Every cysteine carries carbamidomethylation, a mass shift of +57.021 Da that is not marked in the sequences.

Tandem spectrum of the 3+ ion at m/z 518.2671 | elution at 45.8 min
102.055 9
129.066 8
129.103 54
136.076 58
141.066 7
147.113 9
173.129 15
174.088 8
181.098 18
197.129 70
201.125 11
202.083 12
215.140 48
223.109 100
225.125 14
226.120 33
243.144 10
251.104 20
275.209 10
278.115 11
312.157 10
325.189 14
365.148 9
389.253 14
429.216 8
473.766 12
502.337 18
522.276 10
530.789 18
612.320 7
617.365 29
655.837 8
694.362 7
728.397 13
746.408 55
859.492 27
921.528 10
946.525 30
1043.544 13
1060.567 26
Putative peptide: ELSYNSLEDLNKK
Chance of being right: 0.99
Other candidates: none in contention
Mods: none; Theoretical neutral mass: 1551.7781 Da; Error: +0.9 ppm; Intensity explained: 79%; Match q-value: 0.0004; Protein match: Complement C5 (C5, A0A6J2EZS2); Residues: 309-321; Observed mass: 1551.779 Da
Peak identities:
  223.11 int(SY-CO)
  136.08 Y immonium
  746.41 y6
  129.10 y1-H2O
  215.14 a2
  946.53 y8
  617.37 y5
  859.49 y7
  1060.57 y9
  251.10 int(SY)
  502.34 y4
  530.79 y9^2
  173.13 int(LS-CO)
  225.13 b2-H2O
  389.25 y3
  728.40 y6-H2O
  1043.54 y9-NH3
  473.77 y8^2
  202.08 int(NS)
  278.12 int(YN)
  201.13 int(LS)
  522.28 y9-NH3^2
  312.16 b3-H2O
  275.21 y2
  102.06 a1
  147.11 y1
  365.15 int(SYN)
  174.09 int(NS-CO)
  655.84 y11^2
  612.32 y10^2

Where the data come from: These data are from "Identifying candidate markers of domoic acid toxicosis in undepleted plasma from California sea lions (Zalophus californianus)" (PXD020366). The sample originates from Zalophus californianus. Experimental condition: material: plasma, undepleted. The protease used was trypsin. For these measurements the instrument was Orbitrap Fusion Lumos.